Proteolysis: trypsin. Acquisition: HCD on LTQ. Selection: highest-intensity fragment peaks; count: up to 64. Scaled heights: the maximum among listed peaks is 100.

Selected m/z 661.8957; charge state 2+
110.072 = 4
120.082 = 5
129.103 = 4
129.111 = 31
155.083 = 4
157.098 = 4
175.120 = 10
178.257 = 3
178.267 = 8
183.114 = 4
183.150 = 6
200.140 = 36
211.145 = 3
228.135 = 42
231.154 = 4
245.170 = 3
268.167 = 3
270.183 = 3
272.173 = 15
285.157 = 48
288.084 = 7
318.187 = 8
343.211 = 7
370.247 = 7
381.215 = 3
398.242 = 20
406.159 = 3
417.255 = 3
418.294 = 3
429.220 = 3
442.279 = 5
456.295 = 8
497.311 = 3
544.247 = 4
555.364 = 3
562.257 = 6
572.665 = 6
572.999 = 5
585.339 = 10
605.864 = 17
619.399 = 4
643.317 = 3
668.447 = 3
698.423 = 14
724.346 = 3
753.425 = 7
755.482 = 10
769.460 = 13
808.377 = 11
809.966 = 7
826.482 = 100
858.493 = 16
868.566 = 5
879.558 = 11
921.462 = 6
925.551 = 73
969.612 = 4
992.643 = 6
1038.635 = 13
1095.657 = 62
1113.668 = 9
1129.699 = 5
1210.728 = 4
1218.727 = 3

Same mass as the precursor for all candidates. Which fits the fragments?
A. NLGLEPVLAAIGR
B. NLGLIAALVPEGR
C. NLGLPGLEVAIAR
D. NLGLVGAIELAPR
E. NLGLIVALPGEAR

D = NLGLVGAIELAPR.

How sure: 0.99
Fragment assignments: {"int VG-CO": 129.10, "int VG": 157.10, "y1": 175.12, "a2": 200.14, "b2": 228.14, "int GLV": 270.18, "y2": 272.17, "b3": 285.16, "y3": 343.21, "a4": 370.25, "b4-NH3": 381.22, "b4": 398.24, "y4": 456.30, "b5": 497.31, "y5": 585.34, "y6": 698.42, "y7": 769.46, "y8": 826.48, "y9": 925.55, "y10": 1038.64, "y11": 1095.66}
Likely co-fragmented peptide: IPGSTLSILPGLR, 2+, precursor 662.41. Ions: b2 211.15, b3 268.17, y4 442.28, y5 555.36, y6 668.45, y7 755.48, y8 868.57, y9 969.61, y11 1113.67, y12 1210.73